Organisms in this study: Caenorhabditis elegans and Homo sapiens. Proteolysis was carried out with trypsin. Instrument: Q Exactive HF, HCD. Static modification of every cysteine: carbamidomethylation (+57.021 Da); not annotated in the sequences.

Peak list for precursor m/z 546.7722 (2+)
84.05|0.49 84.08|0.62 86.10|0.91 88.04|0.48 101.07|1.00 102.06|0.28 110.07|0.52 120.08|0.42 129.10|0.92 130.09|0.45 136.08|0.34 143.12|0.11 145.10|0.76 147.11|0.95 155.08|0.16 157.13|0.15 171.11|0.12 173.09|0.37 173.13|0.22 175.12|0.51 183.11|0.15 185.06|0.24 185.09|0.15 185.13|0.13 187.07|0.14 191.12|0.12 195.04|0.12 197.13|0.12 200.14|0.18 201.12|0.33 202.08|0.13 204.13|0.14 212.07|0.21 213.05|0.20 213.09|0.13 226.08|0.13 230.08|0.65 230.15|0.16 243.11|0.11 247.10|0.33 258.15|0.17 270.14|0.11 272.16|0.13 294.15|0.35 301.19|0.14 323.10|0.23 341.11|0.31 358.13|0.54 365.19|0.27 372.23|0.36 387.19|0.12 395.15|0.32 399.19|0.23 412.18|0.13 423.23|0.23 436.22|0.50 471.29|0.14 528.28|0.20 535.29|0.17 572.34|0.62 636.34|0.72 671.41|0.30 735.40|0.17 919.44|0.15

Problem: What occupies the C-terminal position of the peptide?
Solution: K = lysine.

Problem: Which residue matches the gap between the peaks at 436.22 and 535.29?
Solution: The residue matching the gap of 99.07 is valine (V), residue mass 99.07.

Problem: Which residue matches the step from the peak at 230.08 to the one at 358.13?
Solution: Gap of 128.05 observed, consistent with residue mass 128.06 for glutamine (Q).

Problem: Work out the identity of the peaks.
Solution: y1 +K 147.11 | y2 +M(+15.99) 294.15 | y3 +A 365.19 | y4 +A 436.22 | y5 +V 535.29 | y6 +T 636.34 | y7 +V 735.40 | b2 +DN 230.08 | b3 +Q 358.13 | y1-H2O 129.10 | y1-NH3 130.09 | y2-CH4SO 230.15 | y3-CH4SO 301.19 | y4-CH4SO 372.23 | y5-CH4SO 471.29 | y6-CH4SO 572.34 | y7-CH4SO 671.41 | y8-H2O++ 423.23 | b2-H2O 212.07 | b2-NH3 213.05 | b3-NH3 341.11 | a1 88.04 | a2 202.08 | internal TVA 272.16 | immonium Q-NH3 84.05 | immonium K-NH3 84.08 | immonium Q 101.07

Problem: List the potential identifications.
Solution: DNQVTVAAM(+15.99)K
Posterior probability: 99%

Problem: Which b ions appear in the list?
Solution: b2 and b3.

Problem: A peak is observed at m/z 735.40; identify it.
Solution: The ion at m/z 735.40 is y7, corresponding to the last 7 residues (VTVAAMK), charge 1+.

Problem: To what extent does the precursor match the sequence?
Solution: Error in ppm: +1.6 (calculated m/z 546.7713).

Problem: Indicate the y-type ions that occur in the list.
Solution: y1, y2, y3, y4, y5, y6 and y7.